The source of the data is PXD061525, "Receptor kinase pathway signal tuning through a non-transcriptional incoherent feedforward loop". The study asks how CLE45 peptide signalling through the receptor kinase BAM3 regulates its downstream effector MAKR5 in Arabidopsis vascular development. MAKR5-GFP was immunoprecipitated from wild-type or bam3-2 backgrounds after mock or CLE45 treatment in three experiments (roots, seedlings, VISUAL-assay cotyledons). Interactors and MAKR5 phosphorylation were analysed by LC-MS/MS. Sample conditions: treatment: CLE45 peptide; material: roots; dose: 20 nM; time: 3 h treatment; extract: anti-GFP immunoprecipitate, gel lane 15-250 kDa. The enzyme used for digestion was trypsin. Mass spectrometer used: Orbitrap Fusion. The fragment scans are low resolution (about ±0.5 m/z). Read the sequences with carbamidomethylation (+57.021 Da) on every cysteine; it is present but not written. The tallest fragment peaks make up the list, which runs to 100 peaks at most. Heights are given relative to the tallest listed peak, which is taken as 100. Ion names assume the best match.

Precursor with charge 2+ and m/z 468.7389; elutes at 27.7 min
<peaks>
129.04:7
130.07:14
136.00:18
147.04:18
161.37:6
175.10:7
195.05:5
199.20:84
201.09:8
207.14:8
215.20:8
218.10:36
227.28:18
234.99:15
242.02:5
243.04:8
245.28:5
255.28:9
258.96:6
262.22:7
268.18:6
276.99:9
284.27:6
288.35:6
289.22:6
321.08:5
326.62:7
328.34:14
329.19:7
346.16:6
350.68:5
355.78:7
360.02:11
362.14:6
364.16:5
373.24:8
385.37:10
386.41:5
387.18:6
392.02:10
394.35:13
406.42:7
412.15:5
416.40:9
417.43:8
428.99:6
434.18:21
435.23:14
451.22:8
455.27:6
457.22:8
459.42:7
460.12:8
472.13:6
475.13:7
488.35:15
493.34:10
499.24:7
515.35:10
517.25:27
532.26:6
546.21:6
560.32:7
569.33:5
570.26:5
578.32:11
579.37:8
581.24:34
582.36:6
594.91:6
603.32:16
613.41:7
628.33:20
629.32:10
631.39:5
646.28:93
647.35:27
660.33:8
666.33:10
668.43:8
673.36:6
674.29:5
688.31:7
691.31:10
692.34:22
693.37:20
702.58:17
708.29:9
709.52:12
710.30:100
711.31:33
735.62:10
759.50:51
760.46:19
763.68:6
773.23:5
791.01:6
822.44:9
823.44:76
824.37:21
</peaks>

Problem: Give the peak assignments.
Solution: 129.04 y1-H2O, 130.07 y1-NH3, 147.04 y1, 199.20 a2, 201.09 y2-NH3, 218.10 y2, 227.28 b2, 434.18 y4, 581.24 y5, 582.36 y5+i, 710.30 y6, 711.31 y6+i, 823.44 y7, 824.37 y7+i

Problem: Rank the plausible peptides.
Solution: LLEM[+15.9949]SEAK (0.99)

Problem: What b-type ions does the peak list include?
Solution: b2.

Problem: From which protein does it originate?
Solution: Isoleucine--tRNA ligase, chloroplastic/mitochondrial (OVA2, Q8RXK8), residues 989 to 996 (shared; other genes: 3).

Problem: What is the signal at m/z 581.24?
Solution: The signal at m/z 581.24 is annotated y5: the last 5 residues (MSEAK), charge 1+.